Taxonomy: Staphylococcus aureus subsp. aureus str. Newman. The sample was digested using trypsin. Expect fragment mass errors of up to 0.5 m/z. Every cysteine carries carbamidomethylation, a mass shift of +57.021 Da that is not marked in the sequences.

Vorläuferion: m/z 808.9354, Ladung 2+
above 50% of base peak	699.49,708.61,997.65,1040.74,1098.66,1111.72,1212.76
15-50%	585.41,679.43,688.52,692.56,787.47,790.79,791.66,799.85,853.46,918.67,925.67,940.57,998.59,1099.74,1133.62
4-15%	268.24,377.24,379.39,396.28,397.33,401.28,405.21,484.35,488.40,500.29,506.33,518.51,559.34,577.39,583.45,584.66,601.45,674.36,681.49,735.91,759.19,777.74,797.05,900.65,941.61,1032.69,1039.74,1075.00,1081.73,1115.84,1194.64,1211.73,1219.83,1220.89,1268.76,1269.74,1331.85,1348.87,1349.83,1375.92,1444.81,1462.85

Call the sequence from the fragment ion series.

A neutral mass of 1615.856 Da follows from the precursor at m/z 808.9354 with charge 2+.

Reading from the C-terminal end, the y series starts at water plus a proton (19.018):
y? 268.24: +249.22 = a gap of unknown composition
y? 397.33: +129.09 = E
y? 484.35: +87.02 = S
y? 585.41: +101.06 = T
y? 699.49: +114.08 = N
y? 925.67: +226.18 = tentatively E + P, or L/I + L/I, order unknown
y? 1040.74: +115.07 = D
y? 1111.72: +70.98 = A
y? 1212.76: +101.04 = T
y? 1375.92: +163.16 = Y
Remaining mass between the last y ion and MH+: 240.94 = tentatively K/Q + L/I, order unknown

b ladder, starting at 1.007 for a proton, read from the N-terminus:
b? 405.21: +404.20 = a gap of unknown composition
b? 506.33: +101.12 = T
b? 577.39: +71.06 = A
b? 692.56: +115.17 = D
b? 918.67: +226.11 = tentatively E + P, or L/I + L/I, order unknown
b? 1032.69: +114.02 = N
b? 1133.62: +100.93 = T
b? 1220.89: +87.27 = S
b? 1462.85: +241.96 = tentatively E + L/I, or K/Q + N, order unknown
From the last b ion to the whole peptide (MH+, less water): 136.00 = a gap of unknown composition

Given the precursor mass, the b ion at 1462.85 and the y ion at 268.24 break bonds that are 113.22 apart: L/I

Combined: [240.94 Da]YTAD[226.11 Da]NTSEL[136.00 Da]. These steps give only the mass of each gap. Each L may be isoleucine.

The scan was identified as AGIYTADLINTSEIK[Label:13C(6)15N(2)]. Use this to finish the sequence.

240.94: AGI, 241.143 by calculation
226.11: LI, 226.168 by calculation
136.00: K[Label:13C(6)15N(2)], 136.109 by calculation
The whole peptide comes to 1615.855 Da, against 1615.856 measured.

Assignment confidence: firm, 99%
Annotation:
268.24 y(2)
377.24 a(4)
379.39 y(3)-H2O
397.33 y(3)
405.21 b(4)
484.35 y(4)
488.40 b(5)-H2O
506.33 b(5)
559.34 b(6)-H2O
577.39 b(6)
585.41 y(5)
674.36 b(7)-H2O
679.43 y(12)-H2O++
681.49 y(6)-H2O
688.52 y(12)++
692.56 b(7)
699.49 y(6)
787.47 b(8)-H2O
799.85 precursor-H2O++
900.65 b(9)-H2O
918.67 b(9)
925.67 y(8)
1032.69 b(10)
1040.74 y(9)
1111.72 y(10)
1115.84 b(11)-H2O
1133.62 b(11)
1194.64 y(11)-H2O
1212.76 y(11)
1220.89 b(12)
1331.85 b(13)-H2O
1375.92 y(12)
1444.81 b(14)-H2O
1462.85 b(14)